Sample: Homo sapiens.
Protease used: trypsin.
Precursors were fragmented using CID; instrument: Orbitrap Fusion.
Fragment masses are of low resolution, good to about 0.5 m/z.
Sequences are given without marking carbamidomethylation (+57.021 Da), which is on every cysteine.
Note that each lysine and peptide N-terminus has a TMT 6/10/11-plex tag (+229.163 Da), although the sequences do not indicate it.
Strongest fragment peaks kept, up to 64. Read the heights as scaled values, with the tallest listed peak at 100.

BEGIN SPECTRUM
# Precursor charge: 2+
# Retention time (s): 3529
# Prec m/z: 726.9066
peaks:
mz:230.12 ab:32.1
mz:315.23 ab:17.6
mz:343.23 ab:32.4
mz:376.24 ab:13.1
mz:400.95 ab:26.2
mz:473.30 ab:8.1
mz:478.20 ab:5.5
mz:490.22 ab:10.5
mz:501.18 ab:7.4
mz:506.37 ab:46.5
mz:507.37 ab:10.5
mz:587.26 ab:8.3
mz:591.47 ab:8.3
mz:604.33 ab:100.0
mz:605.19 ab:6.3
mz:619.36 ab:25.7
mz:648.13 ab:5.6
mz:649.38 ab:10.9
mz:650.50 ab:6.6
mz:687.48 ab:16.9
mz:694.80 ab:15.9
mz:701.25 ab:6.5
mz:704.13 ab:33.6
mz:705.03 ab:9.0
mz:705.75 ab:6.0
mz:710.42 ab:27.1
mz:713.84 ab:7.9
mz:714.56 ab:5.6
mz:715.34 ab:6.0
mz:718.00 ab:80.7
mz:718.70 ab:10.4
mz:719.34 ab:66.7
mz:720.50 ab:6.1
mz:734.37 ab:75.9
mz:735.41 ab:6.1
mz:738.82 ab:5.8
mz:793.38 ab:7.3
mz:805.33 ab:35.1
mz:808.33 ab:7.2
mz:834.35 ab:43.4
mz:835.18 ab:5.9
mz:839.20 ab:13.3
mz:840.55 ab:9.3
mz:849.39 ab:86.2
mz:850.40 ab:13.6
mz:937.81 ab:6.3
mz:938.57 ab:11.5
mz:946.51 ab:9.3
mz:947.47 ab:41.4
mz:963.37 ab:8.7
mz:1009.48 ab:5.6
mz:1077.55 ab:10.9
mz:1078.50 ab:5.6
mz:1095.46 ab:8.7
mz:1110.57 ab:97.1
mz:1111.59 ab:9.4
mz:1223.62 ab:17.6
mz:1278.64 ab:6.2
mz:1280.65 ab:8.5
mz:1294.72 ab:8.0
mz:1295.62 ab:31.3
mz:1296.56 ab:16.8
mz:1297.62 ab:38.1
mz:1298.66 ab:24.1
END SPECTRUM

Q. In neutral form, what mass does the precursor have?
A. 1451.799 Da, i.e. (m/z − 1.00728) × 2.

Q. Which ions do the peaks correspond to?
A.
* 604.33 = y3
* 1110.57 = y7
* 849.39 = b5
* 718.00 = precursor-H2O++
* 734.37 = b4
* 719.34 = y4
* 506.37 = b2
* 834.35 = y5
* 947.47 = y6
* 343.23 = b1
* 619.36 = b3
* 315.23 = a1
* 850.40 = b5 iso1
* 376.24 = y1
* 1077.55 = b7
* 490.22 = y2
* 507.37 = b2 iso1
* 1111.59 = y7 iso1
* 946.51 = b6-NH3
* 963.37 = b6
* 591.47 = a3
* 587.26 = y3-NH3
* 473.30 = y2-NH3
* 701.25 = y4-H2O
* 605.19 = y3 iso1
* 735.41 = b4 iso1
* 720.50 = y4 iso1
* 835.18 = y5 iso1
* 1078.50 = b7 iso1
* 478.20 = a2

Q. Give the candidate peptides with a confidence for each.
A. IYIDDNNK
Conf.: 0.99

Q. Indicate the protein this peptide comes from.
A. Phosphatidylinositol 5-phosphate 4-kinase type-2 alpha (PIP4K2A, P48426), residues 245 to 252.